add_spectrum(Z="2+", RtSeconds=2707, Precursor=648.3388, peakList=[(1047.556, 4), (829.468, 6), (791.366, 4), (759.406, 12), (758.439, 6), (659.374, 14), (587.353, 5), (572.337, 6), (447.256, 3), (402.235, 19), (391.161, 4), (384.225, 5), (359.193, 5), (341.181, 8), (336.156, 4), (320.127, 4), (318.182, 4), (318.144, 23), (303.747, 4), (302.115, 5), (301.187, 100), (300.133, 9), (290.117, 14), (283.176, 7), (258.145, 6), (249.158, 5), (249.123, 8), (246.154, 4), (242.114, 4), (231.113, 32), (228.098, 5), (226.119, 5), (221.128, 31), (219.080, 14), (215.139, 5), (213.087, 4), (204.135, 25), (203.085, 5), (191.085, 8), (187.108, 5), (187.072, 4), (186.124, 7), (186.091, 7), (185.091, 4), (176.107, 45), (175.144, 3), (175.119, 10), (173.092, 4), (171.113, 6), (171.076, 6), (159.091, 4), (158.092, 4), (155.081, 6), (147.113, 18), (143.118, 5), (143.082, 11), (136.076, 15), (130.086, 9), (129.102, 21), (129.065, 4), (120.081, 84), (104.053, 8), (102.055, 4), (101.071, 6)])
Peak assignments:
ion	m/z
y1	147.113
y2	204.135
y3	301.187
y4	402.235
y6	572.337
y7	659.374
y8	758.439
y11	1047.556
b2	249.123
b3	336.156
y1-H2O	129.102
y1-NH3	130.086
y2-H2O	186.124
y2-NH3	187.108
y3-H2O	283.176
y4-H2O	384.225
b2-H2O	231.113
b3-H2O	318.144
a2	221.128
AV-CO internal	143.118
PG internal	155.081
AV internal	171.113
SM-CO internal	191.085
MA internal	203.085
LT internal	215.139
SM internal	219.080
AVS internal	258.145
SMA internal	290.117
TSM-H2O internal	302.115
TSM internal	320.127
SGLT internal	359.193
imm(M)	104.053
imm(F)	120.081
Candidate sequences: {"FTSMAVSGLTPGK": 0.99}
Calculated mass: 1294.6591 Da
Precursor mass error: +3.0 ppm
Backbone bonds with an ion: 9 of 12
Source protein: Bent, isoform F (bt, D1YSG0)
Location: 7891-7903
Taxon: Drosophila melanogaster
Residues whose order the peaks leave open: F1-T2, M4-A5, G8-L9

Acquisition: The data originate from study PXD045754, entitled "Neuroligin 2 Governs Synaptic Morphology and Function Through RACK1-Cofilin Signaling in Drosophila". This one is from Drosophila melanogaster. Digestion of the proteins employed trypsin. For these measurements the instrument was Q Exactive and fragmentation was done by HCD.